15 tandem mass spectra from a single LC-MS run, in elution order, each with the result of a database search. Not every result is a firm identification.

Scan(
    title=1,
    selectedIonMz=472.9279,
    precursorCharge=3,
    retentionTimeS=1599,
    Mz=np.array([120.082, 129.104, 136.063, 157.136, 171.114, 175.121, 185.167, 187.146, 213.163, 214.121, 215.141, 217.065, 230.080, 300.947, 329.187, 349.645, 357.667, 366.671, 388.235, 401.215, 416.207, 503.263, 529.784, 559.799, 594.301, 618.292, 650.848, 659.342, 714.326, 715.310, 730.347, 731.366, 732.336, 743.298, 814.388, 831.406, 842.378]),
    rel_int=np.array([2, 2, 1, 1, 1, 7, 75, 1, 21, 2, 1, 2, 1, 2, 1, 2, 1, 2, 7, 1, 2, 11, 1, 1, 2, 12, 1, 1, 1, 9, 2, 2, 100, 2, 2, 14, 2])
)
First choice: VAQTTGKN[+0.9840]NIVDR (45%) or VAQTTGKNN[+0.9840]IVDR (20%)
Identified fragments, taking the likeliest candidate: 175.12 = y1, 731.37 = y6, 401.22 = b8²⁺, 659.34 = y12²⁺, 559.80 = y10²⁺, 357.67 = y6-NH3²⁺, 171.11 = b2

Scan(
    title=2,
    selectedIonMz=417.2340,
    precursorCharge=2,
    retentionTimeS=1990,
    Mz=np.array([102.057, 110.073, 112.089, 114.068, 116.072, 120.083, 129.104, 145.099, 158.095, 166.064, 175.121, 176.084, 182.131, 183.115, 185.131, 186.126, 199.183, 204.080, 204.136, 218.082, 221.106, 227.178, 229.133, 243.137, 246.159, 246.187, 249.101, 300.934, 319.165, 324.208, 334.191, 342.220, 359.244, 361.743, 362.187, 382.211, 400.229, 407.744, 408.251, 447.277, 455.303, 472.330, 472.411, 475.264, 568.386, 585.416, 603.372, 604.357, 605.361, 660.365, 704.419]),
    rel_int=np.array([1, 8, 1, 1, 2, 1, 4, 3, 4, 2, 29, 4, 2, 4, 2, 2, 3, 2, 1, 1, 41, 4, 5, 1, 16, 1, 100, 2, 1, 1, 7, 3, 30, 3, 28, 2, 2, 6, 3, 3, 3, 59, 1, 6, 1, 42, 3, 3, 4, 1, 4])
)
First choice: not identified

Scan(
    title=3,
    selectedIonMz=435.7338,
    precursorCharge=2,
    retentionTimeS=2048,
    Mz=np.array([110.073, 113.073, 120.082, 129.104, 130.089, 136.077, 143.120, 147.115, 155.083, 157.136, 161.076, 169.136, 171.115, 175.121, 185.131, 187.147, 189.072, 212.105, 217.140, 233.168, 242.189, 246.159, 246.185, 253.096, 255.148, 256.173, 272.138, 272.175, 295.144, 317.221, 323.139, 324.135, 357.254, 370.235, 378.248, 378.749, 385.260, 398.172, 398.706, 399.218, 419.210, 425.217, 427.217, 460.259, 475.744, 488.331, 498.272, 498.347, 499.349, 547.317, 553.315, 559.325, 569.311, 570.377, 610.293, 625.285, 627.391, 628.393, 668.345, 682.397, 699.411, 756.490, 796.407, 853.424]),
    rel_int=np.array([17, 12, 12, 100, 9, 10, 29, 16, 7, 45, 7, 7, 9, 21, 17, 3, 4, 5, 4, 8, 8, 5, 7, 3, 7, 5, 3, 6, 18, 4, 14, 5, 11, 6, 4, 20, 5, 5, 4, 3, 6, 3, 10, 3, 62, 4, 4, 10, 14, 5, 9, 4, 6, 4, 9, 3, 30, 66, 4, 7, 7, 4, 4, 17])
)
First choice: GMLAHDVK (80%)
Identified fragments: 129.10 = y1-H2O, 110.07 = immonium H, 147.12 = y1, 427.22 = parent-NH3²⁺, 130.09 = y1-NH3, 161.08 = a2, 682.40 = y6, 246.19 = y2, 569.31 = y5, 796.41 = y7-NH3, 189.07 = b2, 398.71 = y7-NH3²⁺, 498.27 = y4, 625.29 = b6

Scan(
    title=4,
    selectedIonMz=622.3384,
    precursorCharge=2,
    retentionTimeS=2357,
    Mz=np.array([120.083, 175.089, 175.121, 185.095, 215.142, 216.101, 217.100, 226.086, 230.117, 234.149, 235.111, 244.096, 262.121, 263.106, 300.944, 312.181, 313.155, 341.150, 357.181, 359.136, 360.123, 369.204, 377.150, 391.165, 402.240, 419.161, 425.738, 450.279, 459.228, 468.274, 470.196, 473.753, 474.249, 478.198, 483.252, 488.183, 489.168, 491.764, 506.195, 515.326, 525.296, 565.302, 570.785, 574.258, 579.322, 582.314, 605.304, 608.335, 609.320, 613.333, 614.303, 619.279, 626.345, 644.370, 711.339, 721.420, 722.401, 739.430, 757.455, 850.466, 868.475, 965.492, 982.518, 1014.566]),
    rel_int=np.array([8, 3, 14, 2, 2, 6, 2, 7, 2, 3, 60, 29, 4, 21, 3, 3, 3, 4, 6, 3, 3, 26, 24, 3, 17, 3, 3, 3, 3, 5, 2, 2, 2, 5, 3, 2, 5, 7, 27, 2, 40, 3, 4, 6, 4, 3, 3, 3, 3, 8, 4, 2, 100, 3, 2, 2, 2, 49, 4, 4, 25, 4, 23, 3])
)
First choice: QTGAEIEIPASK (75%)
Identified fragments: 402.24 = y4, 613.33 = parent-H2O²⁺, 757.46 = y7, 341.15 = b4-NH3, 644.37 = y6, 1014.57 = y10, 234.15 = y2, 515.33 = y5, 470.20 = b5-NH3, 230.12 = b2, 711.34 = b7-H2O

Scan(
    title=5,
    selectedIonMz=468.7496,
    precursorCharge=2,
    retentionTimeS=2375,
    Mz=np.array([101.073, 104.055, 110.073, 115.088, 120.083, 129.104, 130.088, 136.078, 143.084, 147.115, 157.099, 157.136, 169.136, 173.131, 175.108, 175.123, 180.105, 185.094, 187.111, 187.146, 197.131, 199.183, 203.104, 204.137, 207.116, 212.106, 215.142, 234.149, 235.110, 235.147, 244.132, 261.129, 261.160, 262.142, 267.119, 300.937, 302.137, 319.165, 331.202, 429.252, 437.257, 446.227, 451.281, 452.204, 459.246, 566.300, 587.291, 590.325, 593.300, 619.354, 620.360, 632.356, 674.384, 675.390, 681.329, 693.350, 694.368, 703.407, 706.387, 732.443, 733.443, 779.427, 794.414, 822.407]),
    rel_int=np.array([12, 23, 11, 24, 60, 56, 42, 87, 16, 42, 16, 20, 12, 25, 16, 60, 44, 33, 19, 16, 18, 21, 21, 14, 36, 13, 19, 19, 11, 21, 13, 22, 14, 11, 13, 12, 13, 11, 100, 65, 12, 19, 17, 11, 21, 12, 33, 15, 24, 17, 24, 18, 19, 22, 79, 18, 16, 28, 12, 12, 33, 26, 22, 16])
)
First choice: QTLFDPSK with an M+1 precursor (90%)
Formula: C42H66N10O14
Explained intensity: 28%
Bond coverage: 6 of 7
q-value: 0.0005
Identified fragments: 331.20 = y3, 120.08 = immonium F, 129.10 = y1-H2O, 130.09 = y1-NH3, 147.12 = y1, 587.29 = b5-H2O, 593.30 = y5, 459.25 = parent-H2O²⁺, 446.23 = y4, 234.15 = y2, 212.11 = b2-H2O, 706.39 = y6, 101.07 = a1

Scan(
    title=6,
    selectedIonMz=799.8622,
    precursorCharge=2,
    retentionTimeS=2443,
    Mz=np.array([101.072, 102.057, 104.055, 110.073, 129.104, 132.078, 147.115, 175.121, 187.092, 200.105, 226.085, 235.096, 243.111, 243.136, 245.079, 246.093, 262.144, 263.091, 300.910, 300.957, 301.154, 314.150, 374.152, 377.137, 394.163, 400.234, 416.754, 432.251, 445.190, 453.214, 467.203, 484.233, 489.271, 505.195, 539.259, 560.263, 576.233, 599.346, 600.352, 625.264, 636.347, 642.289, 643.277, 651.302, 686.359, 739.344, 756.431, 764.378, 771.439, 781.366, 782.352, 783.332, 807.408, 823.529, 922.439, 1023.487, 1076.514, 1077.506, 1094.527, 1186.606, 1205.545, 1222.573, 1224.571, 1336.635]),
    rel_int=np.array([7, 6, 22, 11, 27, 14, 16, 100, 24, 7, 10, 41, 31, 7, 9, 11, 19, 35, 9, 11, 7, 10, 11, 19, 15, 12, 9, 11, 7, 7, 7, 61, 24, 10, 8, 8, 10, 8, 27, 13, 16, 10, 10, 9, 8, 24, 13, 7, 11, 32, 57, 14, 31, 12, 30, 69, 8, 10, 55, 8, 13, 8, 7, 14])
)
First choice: MMNQATN[+0.9840]GNFGGIDK (99%)
Formula: C65H103N19O24S2
Explained intensity: 47%
Bond coverage: 11 of 14
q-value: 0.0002
Identified fragments: 1023.49 = y10, 1094.53 = y11, 235.10 = a2, 263.09 = b2, 807.41 = y8, 922.44 = y9, 129.10 = y1-H2O, 489.27 = y5, 104.06 = immonium M, 377.14 = b3, 262.14 = y2, 147.12 = y1, 636.35 = y6, 1336.64 = y13, 1205.55 = y12-NH3, 374.15 = internal MNQ, 432.25 = y4, 314.15 = internal NQA, 1077.51 = y11-NH3, 576.23 = b5, 505.20 = b4, 245.08 = b2-H2O, 539.26 = y11-NH3²⁺, 1222.57 = y12, 1076.51 = y11-H2O, 301.15 = internal QAT, 445.19 = internal MNQA, 101.07 = immonium Q, 453.21 = y9-NH3²⁺

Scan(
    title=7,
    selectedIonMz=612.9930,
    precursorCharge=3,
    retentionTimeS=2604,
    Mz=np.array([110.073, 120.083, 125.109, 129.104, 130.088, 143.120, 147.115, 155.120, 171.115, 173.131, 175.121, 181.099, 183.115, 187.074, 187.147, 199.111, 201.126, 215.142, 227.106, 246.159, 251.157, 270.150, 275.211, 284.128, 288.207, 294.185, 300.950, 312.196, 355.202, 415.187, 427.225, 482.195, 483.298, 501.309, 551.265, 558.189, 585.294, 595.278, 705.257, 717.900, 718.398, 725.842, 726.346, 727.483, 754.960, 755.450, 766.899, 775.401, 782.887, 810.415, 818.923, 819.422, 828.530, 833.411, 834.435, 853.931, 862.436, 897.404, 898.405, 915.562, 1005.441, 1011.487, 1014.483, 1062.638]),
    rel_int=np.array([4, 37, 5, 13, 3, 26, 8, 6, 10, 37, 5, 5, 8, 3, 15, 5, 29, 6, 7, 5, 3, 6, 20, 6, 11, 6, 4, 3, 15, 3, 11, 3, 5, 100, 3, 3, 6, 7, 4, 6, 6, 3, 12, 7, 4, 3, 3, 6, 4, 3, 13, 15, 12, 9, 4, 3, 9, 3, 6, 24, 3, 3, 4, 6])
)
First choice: LSSN[+0.9840]GSNNFSTIIPEKK (95%)
Formula: C79H129N21O29
Explained intensity: 67%
Bond coverage: 10 of 16
Identified fragments: 501.31 = y4, 120.08 = immonium F, 173.13 = a2, 201.13 = b2, 915.56 = y8, 275.21 = y2, 355.20 = internal PEK, 819.42 = y15²⁺+i, 187.15 = internal TI-CO, 818.92 = y15²⁺, 129.10 = y1-H2O, 828.53 = y7, 862.44 = y16²⁺, 147.12 = y1, 183.12 = b2-H2O, 727.48 = y6, 227.11 = internal PE, 1062.64 = y9, 215.14 = internal TI, 775.40 = y14²⁺, 270.15 = b3-H2O, 199.11 = internal PE-CO, 483.30 = y4-H2O, 251.16 = y4²⁺, 853.93 = y16-NH3²⁺, 130.09 = y1-NH3, 810.42 = y15-NH3²⁺, 766.90 = y14-NH3²⁺

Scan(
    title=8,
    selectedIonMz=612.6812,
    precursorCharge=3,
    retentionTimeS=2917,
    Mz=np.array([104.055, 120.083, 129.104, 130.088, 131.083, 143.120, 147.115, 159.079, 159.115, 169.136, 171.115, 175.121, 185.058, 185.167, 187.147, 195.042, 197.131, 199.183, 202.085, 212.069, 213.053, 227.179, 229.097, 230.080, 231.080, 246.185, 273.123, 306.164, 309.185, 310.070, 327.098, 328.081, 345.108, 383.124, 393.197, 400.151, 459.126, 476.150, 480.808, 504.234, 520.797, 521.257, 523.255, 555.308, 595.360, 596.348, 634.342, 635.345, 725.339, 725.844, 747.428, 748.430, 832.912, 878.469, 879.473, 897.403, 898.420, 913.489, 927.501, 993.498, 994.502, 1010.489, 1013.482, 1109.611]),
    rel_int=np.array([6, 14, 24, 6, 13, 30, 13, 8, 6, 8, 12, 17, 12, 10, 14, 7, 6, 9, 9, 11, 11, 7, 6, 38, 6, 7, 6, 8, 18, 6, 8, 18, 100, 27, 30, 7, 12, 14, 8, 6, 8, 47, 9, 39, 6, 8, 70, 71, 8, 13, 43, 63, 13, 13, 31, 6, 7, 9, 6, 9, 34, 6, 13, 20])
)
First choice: SANNLLIPVTQSVHDVK with an M+1 precursor (80%)
Identified fragments: 555.31 = y10²⁺, 129.10 = y1-H2O, 1109.61 = y10, 131.08 = a2, 147.12 = y1, 913.49 = y8, 159.08 = b2, 246.19 = y2, 130.09 = y1-NH3, 273.12 = b3

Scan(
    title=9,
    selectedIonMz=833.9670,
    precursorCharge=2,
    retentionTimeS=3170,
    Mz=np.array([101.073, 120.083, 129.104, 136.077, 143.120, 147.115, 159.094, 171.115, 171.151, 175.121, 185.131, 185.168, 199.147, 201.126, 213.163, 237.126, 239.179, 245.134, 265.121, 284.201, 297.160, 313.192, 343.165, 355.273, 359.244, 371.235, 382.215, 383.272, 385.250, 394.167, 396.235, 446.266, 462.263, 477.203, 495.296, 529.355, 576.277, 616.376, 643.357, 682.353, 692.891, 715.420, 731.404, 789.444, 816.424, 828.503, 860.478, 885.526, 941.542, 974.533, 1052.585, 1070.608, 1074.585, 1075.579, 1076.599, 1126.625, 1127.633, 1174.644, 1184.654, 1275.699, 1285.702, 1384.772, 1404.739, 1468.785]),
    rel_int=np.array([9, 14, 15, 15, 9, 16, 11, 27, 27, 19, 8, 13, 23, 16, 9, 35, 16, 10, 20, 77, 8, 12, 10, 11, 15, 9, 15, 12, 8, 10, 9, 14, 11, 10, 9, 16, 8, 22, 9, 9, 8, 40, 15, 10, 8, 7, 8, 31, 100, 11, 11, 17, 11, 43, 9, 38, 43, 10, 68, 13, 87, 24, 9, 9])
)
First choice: VVNS[+27.9949]LGQPIDGLGEIK (45%)
Identified fragments: 941.54 = y9, 1127.63 = y11+i, 1126.63 = y11, 171.15 = a2, 199.15 = b2, 616.38 = y6, 147.12 = y1, 129.10 = y1-H2O, 731.40 = y7, 446.27 = y4, 313.19 = b3, 1052.59 = y10-NH3, 343.17 = internal NS[+27.9949]L, 1468.79 = y14, 101.07 = immonium Q, 371.24 = y3-H2O

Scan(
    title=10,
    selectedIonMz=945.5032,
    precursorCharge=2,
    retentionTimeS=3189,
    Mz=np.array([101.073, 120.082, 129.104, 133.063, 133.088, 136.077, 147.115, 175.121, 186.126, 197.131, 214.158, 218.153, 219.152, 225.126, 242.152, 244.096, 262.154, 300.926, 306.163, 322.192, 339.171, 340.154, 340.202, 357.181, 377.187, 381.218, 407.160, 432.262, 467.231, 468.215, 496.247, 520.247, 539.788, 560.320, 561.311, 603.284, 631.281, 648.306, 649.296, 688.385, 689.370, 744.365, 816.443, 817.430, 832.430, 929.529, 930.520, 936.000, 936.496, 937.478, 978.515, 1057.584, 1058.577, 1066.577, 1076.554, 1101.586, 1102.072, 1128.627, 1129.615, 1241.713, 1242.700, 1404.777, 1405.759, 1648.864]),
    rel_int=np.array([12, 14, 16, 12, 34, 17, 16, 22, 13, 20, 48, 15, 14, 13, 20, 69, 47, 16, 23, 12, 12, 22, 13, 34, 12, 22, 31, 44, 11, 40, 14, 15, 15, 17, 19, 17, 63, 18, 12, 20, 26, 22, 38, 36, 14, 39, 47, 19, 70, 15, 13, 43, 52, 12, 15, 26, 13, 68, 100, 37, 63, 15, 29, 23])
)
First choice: QIDQYLAQ[+0.9840]LQQQGISR (50%) or QIDQYLAQLQ[+0.9840]QQGISR (15%) or QIDQYLAQLQQQGISR with an M+1 precursor (10%) or QIDQYLAQLQQ[+0.9840]QGISR (10%)
Identified fragments, taking the likeliest candidate: 1129.62 = y10, 936.50 = parent-H2O²⁺, 244.10 = internal DQ, 1242.70 = y11, 631.28 = b5-NH3, 1058.58 = y9, 214.16 = a2, 262.15 = y2, 432.26 = y4, 468.22 = b4-NH3, 929.53 = y8, 816.44 = y7, 357.18 = b3, 407.16 = internal DQY, 1405.76 = y12, 1648.86 = y14, 340.15 = b3-NH3, 175.12 = y1, 744.37 = b6-NH3, 242.15 = b2, 688.39 = y6, 648.31 = b5, 136.08 = immonium Y, 560.32 = y5, 520.25 = internal IDQY, 832.43 = b7, 225.13 = b2-NH3, 339.17 = b3-H2O, 101.07 = a1, 467.23 = b4-H2O

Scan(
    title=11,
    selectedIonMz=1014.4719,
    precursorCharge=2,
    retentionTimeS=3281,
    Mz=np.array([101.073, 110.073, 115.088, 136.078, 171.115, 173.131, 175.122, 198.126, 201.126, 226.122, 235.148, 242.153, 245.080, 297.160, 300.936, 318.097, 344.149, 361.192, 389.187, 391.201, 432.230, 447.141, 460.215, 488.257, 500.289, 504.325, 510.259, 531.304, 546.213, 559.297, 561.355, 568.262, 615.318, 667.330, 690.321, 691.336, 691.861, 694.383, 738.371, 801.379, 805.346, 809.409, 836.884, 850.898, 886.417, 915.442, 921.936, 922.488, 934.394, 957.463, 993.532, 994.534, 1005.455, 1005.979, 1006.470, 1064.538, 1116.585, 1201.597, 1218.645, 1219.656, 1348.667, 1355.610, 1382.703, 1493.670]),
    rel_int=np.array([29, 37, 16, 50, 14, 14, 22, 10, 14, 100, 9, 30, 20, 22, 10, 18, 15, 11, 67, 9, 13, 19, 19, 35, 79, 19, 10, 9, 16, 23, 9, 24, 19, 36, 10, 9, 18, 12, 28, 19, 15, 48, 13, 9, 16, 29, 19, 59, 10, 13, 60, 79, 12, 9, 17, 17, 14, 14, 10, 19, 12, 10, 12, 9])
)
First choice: GLAYESNM[+15.9949]MVNWDPIDR with an M+1 precursor (60%) or GLAYESNMM[+15.9949]VNWDPIDR with an M+1 precursor (40%)
Identified fragments, taking the likeliest candidate: 500.29 = y4, 136.08 = immonium Y, 242.15 = b3, 915.44 = y7, 175.12 = y1, 615.32 = y5, 171.12 = b2, 1005.46 = parent-NH3²⁺, 1493.67 = y12

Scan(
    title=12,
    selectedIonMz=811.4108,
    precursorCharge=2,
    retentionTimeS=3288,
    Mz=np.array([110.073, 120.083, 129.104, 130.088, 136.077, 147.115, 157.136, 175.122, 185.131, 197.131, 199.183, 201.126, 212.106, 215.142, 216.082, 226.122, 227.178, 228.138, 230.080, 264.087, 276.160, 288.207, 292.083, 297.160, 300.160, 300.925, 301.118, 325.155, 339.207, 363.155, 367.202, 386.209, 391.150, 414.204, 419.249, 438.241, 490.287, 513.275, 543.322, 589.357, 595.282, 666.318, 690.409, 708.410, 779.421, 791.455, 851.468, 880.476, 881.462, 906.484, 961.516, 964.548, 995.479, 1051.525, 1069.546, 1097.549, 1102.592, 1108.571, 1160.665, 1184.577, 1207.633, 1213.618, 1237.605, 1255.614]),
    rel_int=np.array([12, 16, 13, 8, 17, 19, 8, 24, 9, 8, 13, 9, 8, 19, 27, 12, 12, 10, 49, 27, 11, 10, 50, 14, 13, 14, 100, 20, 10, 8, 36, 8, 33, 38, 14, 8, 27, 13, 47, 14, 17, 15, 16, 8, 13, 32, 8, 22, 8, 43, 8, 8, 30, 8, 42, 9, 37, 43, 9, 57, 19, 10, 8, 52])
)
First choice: D[-18.0106]GVIADYDTTVAMIR (85%)
Formula: C70H112N18O24S
Explained intensity: 33%
Bond coverage: 11 of 14
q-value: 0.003
Identified fragments: 1184.58 = y10, 1255.61 = y11, 906.48 = y8, 1069.55 = y9, 367.20 = b4, 791.46 = y7, 490.29 = y4, 175.12 = y1, 136.08 = immonium Y, 690.41 = y6, 589.36 = y5, 419.25 = y3, 300.16 = internal IAD, 226.12 = a3, 339.21 = a4, 288.21 = y2, 438.24 = b5, 1237.61 = y11-H2O

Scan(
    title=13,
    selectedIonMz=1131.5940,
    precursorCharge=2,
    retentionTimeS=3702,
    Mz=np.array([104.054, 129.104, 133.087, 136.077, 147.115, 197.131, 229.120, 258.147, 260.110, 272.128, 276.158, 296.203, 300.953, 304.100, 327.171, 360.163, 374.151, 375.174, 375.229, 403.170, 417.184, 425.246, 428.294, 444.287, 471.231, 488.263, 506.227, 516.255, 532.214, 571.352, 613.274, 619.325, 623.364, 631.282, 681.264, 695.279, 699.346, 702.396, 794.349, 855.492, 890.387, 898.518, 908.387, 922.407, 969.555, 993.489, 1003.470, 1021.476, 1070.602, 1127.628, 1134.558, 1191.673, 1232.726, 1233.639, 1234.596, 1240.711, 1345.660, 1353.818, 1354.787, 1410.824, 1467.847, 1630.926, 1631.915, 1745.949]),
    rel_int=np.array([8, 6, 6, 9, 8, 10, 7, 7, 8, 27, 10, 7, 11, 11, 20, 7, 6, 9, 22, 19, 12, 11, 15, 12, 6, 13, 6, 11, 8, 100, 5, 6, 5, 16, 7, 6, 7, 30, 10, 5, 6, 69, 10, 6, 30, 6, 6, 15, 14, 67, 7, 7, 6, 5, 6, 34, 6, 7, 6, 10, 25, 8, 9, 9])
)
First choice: VGDMIDYGGLLGTAPVMPVVEK with an M+1 precursor (99%)
Formula: C101H165N23O31S2
Explained intensity: 81%
Bond coverage: 17 of 21
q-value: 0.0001
Identified fragments: 571.35 = y5, 898.52 = y8, 1127.63 = y11, 1240.71 = y12, 702.40 = y6, 969.56 = y9, 272.13 = b3, 1467.85 = y15, 375.23 = y3, 327.17 = internal GTAP, 403.17 = b4, 631.28 = b6, 1021.48 = b10, 1070.60 = y10, 488.26 = a5, 417.18 = internal GDMI, 304.10 = internal GDM, 516.26 = b5, 425.25 = internal PVVE, 197.13 = internal PV, 1410.82 = y14, 794.35 = b7, 276.16 = y2, 908.39 = b9, 1745.95 = y17, 375.17 = a4, 136.08 = immonium Y, 147.12 = y1, 104.05 = immonium M, 360.16 = internal DMI, 258.15 = y2-H2O, 296.20 = internal PVV, 1134.56 = b11, 229.12 = internal ID, 890.39 = b9-H2O, 129.10 = a2, 993.49 = a10, 1003.47 = b10-H2O, 1345.66 = b14-H2O, 623.36 = internal PVMPVV, 613.27 = b6-H2O

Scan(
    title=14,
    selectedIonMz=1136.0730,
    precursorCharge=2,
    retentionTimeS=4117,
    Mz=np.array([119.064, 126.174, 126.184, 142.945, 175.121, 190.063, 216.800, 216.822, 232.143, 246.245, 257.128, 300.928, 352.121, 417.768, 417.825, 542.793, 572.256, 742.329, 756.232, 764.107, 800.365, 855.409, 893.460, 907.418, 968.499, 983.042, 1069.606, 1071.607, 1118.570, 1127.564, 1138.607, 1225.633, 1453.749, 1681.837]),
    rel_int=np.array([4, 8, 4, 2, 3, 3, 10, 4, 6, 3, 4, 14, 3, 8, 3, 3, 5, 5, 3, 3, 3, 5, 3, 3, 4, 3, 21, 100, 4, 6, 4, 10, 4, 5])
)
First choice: QQFNADLDISGILLTMYDGR with an M+1 precursor (95%) or QQFN[+0.9840]ADLDISGILLTMYDGR (5%)
Formula: C99H156N26O33S
Explained intensity: 20%
Bond coverage: 9 of 19
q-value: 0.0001
Identified fragments, taking the likeliest candidate: 1225.63 = y11, 232.14 = y2, 572.26 = b5-NH3, 742.33 = y6, 855.41 = y7, 1138.61 = y10, 968.50 = y8, 1453.75 = y13, 257.13 = b2, 175.12 = y1, 800.37 = b7-NH3

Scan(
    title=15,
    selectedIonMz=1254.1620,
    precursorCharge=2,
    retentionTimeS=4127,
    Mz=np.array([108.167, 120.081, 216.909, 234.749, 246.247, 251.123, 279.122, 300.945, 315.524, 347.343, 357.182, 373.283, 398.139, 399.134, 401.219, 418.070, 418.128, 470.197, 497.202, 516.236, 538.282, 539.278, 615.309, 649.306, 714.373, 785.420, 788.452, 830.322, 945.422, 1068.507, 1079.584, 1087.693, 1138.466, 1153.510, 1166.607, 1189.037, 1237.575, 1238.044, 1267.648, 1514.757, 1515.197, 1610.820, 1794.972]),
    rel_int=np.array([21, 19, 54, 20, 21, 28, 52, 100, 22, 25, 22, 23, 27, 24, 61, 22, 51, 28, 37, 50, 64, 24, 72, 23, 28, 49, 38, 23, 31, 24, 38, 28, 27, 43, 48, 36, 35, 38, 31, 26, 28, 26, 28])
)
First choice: ASDIEVVAINDLTSPDM[+15.9949]LAYLLK (40%)
Identified fragments: 615.31 = b6, 516.24 = b5, 785.42 = b8, 1166.61 = y10, 1079.58 = y9, 1267.65 = y11, 714.37 = b7, 373.28 = y3

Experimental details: Cells lysed in 8 M urea by bead beating, reduced (DTT), alkylated (chloroacetamide), trypsin digested, desalted; nanoLC C18 50 min gradient on Q Exactive HF-X, DDA, HCD, positive mode, label-free quantification. Conditions of this sample: material: bacterial cells; medium: meat simulation medium; time: exponential growth phase. Proteins were proteolysed with trypsin. Fragmentation by HCD; spectra measured on Q Exactive HF-X.